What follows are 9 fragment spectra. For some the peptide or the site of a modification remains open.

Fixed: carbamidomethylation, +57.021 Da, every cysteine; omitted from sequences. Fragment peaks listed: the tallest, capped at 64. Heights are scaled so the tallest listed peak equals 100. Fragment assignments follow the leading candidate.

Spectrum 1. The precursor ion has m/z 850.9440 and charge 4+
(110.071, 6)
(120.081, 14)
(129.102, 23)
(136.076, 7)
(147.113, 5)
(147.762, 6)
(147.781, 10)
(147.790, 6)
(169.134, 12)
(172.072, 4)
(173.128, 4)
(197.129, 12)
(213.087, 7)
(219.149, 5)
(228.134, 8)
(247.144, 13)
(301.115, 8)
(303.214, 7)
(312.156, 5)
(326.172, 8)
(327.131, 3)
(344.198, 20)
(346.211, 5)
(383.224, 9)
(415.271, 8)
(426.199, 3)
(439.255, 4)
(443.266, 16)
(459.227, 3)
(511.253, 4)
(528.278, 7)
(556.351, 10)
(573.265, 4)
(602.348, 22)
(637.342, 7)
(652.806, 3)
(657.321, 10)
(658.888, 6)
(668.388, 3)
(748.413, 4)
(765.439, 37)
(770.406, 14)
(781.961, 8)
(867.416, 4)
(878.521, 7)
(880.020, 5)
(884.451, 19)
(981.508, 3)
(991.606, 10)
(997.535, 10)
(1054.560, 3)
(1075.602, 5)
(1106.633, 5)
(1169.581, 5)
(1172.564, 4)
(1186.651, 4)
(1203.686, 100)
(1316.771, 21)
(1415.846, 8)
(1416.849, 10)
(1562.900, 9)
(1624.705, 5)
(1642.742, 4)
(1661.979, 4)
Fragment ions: 147.113 is y1 +K, 303.214 is y2 +R, 668.388 is y5 +HLD, 765.439 is y6 +P, 383.224 is y6²⁺, 878.521 is y7 +L, 991.606 is y8 +I, 1106.633 is y9 +D, 1203.686 is y10 +P, 602.348 is y10²⁺, 1316.771 is y11 +I, 658.888 is y11²⁺, 1415.846 is y12 +V, 1562.900 is y13 +F, 781.961 is y13²⁺, 1661.979 is y14 +V, 880.020 is y15²⁺ +P, 172.072 is b2 +NG, 301.115 is b3 +E, 528.278 is b5 +KV, 657.321 is b6 +E, 770.406 is b7 +I, 884.451 is b8 +N, 997.535 is b9 +I, 1054.560 is b10 +G, 1169.581 is b11 +D, 129.102 is y1-H2O, 748.413 is y6-NH3, 1186.651 is y10-NH3, 511.253 is b5-NH3, 867.416 is b8-NH3, 1624.705 is b15-NH3, 169.134 is int PV-CO, 197.129 is int PV, 213.087 is int DP, 219.149 is int VF-CO, 228.134 is int IN, 247.144 is int VF, 312.156 is int DPV, 326.172 is int IPD, 327.131 is int NDP, 344.198 is int PVF, 346.211 is int VFV, 426.199 is int NDPV, 439.255 is int IPDI, 443.266 is int PVFV, 459.227 is int DPVF, 556.351 is int PVFVI, 110.071 is H immonium, 120.081 is F immonium, 1416.849 is y12 M+1
Interpretation: NGEKVEINIGDNENDPVFVIPDILPHLDRK via the M+1 peak, probability 75%; NGEKVEINIGDNEN(+0.98)DPVFVIPDILPHLDRK, probability 5%; NGEKVEINIGDN(+0.98)ENDPVFVIPDILPHLDRK, probability 5%

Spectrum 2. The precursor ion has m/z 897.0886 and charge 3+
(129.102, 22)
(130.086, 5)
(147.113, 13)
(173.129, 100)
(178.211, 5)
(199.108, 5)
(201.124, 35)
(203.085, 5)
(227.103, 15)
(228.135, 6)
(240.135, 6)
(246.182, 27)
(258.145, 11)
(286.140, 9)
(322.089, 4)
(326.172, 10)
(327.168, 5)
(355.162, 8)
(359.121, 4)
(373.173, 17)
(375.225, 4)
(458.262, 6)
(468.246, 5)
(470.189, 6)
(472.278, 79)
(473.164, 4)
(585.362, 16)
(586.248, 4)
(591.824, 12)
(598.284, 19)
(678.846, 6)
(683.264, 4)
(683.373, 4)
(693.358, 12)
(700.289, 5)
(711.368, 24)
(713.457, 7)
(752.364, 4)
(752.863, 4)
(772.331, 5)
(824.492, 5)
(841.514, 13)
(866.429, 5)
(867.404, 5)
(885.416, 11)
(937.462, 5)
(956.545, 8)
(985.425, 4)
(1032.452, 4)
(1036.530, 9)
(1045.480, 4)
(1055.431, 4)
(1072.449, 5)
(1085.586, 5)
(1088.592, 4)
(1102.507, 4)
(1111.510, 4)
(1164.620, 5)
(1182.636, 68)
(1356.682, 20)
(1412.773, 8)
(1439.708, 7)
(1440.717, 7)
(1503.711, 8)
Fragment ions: no ion series assigned
Interpretation: none found

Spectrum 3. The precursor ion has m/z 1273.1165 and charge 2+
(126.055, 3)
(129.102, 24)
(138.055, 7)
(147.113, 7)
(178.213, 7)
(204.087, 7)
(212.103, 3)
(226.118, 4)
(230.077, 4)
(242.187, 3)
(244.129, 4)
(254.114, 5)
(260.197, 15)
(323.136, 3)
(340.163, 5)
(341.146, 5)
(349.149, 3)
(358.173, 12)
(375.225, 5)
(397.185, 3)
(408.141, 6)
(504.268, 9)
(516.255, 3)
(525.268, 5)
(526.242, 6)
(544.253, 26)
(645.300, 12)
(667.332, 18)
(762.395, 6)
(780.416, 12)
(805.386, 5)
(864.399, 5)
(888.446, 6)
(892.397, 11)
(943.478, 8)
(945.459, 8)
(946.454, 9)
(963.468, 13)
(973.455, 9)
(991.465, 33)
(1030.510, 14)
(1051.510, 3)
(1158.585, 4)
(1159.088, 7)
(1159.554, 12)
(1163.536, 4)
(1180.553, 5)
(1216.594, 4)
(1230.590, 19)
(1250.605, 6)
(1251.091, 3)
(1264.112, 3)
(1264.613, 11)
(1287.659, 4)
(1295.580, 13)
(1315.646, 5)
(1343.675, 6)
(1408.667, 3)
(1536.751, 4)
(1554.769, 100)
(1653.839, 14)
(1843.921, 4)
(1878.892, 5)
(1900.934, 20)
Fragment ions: no ion series assigned
Interpretation: no reliable match

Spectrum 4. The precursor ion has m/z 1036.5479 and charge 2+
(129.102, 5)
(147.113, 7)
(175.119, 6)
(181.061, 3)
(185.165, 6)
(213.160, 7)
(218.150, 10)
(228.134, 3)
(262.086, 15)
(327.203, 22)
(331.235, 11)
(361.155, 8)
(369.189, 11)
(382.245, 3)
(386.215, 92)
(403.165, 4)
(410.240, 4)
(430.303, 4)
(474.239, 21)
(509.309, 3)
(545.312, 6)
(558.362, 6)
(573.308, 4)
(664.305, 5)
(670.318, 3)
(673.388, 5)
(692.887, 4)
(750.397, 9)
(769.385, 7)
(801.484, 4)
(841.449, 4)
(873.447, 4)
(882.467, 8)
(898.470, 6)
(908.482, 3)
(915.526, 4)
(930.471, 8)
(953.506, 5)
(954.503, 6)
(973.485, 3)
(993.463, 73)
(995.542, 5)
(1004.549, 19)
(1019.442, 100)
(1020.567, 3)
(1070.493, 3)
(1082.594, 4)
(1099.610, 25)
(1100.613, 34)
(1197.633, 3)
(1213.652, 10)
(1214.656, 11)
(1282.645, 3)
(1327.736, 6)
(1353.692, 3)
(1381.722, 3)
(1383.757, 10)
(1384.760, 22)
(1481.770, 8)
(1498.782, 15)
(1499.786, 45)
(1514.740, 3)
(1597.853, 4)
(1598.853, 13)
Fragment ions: no ion series assigned
Interpretation: no peptide assigned

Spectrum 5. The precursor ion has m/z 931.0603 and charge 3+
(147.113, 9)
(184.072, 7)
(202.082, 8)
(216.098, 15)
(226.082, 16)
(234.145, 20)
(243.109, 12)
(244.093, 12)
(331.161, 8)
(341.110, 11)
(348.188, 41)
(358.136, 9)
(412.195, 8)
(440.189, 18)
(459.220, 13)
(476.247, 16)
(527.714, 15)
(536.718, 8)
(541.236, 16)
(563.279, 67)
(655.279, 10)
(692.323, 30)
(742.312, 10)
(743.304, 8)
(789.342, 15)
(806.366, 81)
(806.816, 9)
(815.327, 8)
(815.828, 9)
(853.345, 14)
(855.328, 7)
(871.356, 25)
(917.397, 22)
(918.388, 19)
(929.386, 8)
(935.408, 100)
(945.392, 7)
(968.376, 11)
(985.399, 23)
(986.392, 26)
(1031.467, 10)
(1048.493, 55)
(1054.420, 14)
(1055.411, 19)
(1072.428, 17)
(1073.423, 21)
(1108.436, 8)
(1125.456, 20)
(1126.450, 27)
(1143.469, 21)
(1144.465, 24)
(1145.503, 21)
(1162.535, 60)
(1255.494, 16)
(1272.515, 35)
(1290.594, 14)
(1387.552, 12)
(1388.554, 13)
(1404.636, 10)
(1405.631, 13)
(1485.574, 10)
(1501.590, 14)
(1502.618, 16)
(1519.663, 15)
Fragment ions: 147.113 is y1 +K, 234.145 is y2 +S, 348.188 is y3 +N, 476.247 is y4 +Q, 563.279 is y5 +S, 692.323 is y6 +E, 806.366 is y7 +N, 935.408 is y8 +E, 1048.493 is y9 +L, 1162.535 is y10 +N, 1290.594 is y11 +Q, 1404.636 is y12 +N, 1519.663 is y13 +N(+0.98), 216.098 is b2 +TN, 440.189 is b4 +SH, 541.236 is b5 +T, 655.279 is b6 +N, 742.312 is b7 +S, 871.356 is b8 +E, 985.399 is b9 +N, 1072.428 is b10 +S, 536.718 is b10²⁺, 1143.469 is b11 +A, 1272.515 is b12 +E, 1501.590 is b14 +N(+0.98)N, 815.327 is b15²⁺ +Q, 331.161 is y3-NH3, 459.220 is y4-NH3, 789.342 is y7-NH3, 917.397 is y8-H2O, 918.388 is y8-NH3, 1031.467 is y9-NH3, 1145.503 is y10-NH3, 853.345 is b8-H2O, 968.376 is b9-NH3, 1054.420 is b10-H2O, 1055.411 is b10-NH3, 527.714 is b10-H2O²⁺, 1125.456 is b11-H2O, 1126.450 is b11-NH3, 1255.494 is b12-NH3, 806.816 is b15-NH3²⁺, 412.195 is a4, 184.072 is int NS-H2O, 202.082 is int NS, 226.082 is int EN-H2O, 243.109 is int NQ, 244.093 is int EN, 358.136 is int N(+0.98)NQ, 743.304 is b7 M+1, 815.828 is b15²⁺ M+1, 986.392 is b9 M+1, 1073.423 is b10 M+1, 1144.465 is b11 M+1, 1405.631 is y12 M+1, 1502.618 is b14 M+1
Interpretation: TNSHTNSENSAEN(+0.98)NQNLENESQNSK, probability 80%; TNSHTNSENSAENN(+0.98)QNLENESQNSK, probability 20%

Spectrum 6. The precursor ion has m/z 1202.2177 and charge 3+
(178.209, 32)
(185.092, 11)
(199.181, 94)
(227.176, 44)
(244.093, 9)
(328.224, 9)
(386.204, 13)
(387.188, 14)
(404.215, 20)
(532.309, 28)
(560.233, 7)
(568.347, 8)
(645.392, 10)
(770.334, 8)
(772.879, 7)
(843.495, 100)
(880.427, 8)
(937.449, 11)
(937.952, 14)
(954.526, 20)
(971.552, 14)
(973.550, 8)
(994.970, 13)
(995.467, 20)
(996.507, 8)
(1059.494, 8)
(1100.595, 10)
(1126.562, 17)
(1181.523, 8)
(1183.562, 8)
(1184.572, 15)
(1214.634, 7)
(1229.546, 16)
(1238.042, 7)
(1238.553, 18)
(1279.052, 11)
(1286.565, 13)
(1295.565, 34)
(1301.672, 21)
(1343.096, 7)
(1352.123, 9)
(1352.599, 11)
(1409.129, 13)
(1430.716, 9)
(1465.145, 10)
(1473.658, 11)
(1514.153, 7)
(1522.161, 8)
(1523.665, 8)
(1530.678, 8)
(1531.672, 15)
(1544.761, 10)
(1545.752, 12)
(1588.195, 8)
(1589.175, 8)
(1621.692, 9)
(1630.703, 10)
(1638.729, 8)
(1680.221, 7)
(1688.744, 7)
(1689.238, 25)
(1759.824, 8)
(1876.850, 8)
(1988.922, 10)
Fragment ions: no ion series assigned
Interpretation: not identified

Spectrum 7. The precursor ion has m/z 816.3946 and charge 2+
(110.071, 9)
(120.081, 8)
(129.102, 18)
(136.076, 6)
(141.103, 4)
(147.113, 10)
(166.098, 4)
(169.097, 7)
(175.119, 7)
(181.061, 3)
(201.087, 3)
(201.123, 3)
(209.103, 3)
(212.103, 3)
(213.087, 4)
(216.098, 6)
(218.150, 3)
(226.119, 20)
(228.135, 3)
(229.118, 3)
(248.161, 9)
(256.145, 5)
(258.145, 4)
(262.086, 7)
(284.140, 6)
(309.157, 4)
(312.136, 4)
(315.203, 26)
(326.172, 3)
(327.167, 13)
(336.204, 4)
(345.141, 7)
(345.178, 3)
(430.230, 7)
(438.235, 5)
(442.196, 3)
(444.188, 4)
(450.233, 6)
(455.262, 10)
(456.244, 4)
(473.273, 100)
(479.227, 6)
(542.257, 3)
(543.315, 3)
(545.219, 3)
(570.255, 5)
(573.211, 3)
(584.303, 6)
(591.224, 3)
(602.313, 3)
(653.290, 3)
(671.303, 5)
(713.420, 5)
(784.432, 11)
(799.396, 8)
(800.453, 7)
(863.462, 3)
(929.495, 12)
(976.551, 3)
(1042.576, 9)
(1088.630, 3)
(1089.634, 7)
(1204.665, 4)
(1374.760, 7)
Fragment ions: 147.113 is y1 +K, 218.150 is y2 +A, 315.203 is y3 +P, 430.230 is y4 +D, 543.315 is y5 +I, 713.420 is y7 +GI, 800.453 is y8 +S, 929.495 is y9 +E, 1042.576 is y10 +I, 129.102 is y1-H2O, 201.123 is y2-NH3, 456.244 is y9-H2O²⁺
Interpretation: (+42.01)-WVN(+0.98)M(+15.99)IESGIIDPAK, probability 65%; (+42.01)-W(+15.99)VN(+0.98)MIESGIIDPAK, probability 25%

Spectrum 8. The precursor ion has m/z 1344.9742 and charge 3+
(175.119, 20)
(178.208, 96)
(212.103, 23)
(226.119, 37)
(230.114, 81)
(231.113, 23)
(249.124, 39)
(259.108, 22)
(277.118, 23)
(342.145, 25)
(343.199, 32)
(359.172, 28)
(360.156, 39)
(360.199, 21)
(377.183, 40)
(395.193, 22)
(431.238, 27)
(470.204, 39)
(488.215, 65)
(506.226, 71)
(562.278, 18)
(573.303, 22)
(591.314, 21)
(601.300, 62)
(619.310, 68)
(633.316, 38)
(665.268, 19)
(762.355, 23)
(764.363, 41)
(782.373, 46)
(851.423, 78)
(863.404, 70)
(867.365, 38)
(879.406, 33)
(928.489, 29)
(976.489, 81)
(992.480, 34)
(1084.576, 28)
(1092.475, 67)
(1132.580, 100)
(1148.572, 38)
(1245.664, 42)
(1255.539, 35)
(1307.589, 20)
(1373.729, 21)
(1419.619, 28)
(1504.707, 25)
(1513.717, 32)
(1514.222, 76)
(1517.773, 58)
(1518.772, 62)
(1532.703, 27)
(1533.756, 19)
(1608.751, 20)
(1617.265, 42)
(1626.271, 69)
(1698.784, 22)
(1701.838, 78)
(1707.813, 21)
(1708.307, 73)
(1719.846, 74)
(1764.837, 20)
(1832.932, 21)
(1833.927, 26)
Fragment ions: 175.119 is y1 +R, 360.199 is y3 +NA, 431.238 is y4 +A, 562.278 is y5 +M, 633.316 is y6 +A, 762.355 is y7 +E, 863.404 is y8 +T, 976.489 is y9 +I, 1132.580 is y11 +GV, 1245.664 is y12 +L, 1373.729 is y13 +Q, 1517.773 is y15 +GS, 1719.846 is y16 +W(+15.99), 1832.932 is y17 +I, 1513.717 is y27²⁺, 1626.271 is y29²⁺ +PQ, 1707.813 is y30²⁺ +Y, 277.118 is b2 +EF, 506.226 is b4 +TQ, 619.310 is b5 +I, 782.373 is b6 +Y, 1701.838 is y16-H2O, 851.423 is y16-H2O²⁺, 1504.707 is y27-H2O²⁺, 1617.265 is y29-H2O²⁺, 1698.784 is y30-H2O²⁺, 259.108 is b2-H2O, 360.156 is b3-H2O, 488.215 is b4-H2O, 601.300 is b5-H2O, 764.363 is b6-H2O, 1092.475 is b18-NH3²⁺, 249.124 is a2, 591.314 is a5, 212.103 is int TQ-H2O, 226.119 is int PQ, 230.114 is int TQ, 343.199 is int TQI, 359.172 is int FTQ-H2O, 377.183 is int FTQ, 231.113 is int TQ M+1, 1514.222 is y27²⁺ M+1, 1518.772 is y15 M+1, 1708.307 is y30²⁺ M+1, 1833.927 is y17 M+1
Interpretation: EFTQIYPQPSW(+15.99)VEHDPTEIW(+15.99)GSQLGVITEAMANAR, probability 99%
Mass error: +0.2 ppm

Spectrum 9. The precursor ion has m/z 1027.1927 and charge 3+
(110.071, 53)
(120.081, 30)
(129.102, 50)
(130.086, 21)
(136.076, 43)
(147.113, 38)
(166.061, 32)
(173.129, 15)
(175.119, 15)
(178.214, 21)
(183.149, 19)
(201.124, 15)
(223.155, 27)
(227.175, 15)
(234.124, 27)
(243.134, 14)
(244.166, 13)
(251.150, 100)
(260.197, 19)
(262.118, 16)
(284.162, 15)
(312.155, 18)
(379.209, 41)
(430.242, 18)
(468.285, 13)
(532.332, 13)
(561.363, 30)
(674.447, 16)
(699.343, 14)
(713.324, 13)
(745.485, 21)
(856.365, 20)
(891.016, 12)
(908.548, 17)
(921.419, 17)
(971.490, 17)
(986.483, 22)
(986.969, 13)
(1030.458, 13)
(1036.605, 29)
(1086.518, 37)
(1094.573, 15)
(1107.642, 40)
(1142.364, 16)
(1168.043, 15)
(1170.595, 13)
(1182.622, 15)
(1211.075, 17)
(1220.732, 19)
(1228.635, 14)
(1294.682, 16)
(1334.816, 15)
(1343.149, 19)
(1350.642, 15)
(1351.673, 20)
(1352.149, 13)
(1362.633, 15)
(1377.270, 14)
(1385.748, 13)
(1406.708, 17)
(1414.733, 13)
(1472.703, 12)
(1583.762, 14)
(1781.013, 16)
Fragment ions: no ion series assigned
Interpretation: none found

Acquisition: Sampled organism(s): Borreliella burgdorferi.